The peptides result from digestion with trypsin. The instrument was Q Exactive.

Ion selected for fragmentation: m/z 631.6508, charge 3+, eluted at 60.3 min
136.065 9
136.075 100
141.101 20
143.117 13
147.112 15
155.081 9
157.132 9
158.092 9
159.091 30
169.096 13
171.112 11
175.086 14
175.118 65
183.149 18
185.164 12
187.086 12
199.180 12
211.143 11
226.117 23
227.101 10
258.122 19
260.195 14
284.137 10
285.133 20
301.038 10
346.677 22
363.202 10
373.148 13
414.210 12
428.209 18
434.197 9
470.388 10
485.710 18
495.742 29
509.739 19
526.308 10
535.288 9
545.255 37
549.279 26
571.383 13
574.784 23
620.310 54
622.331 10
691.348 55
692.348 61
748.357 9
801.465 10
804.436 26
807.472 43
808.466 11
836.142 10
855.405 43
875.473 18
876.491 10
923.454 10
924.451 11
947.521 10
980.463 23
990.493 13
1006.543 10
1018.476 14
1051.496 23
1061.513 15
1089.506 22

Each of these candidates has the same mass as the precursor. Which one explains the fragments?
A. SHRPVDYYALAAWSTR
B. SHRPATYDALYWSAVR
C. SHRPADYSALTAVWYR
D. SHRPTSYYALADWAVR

A; SHRPVDYYALAAWSTR.

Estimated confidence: near certain
Assigned peaks: 136.075: imm. Y, 158.092: y1-NH3, 159.091: imm. W, 175.118: y1, 258.122: internal AW, 346.677: b6 2+, 363.202: y3, 428.209: b7 2+, 509.739: b8 2+, 545.255: b9 2+, 549.279: y4, 620.310: y5, 691.348: y6, 692.348: b6, 748.357: y13-NH3 2+, 804.436: y7, 855.405: b7, 875.473: y8, 1018.476: b8, 1061.513: a9, 1089.506: b9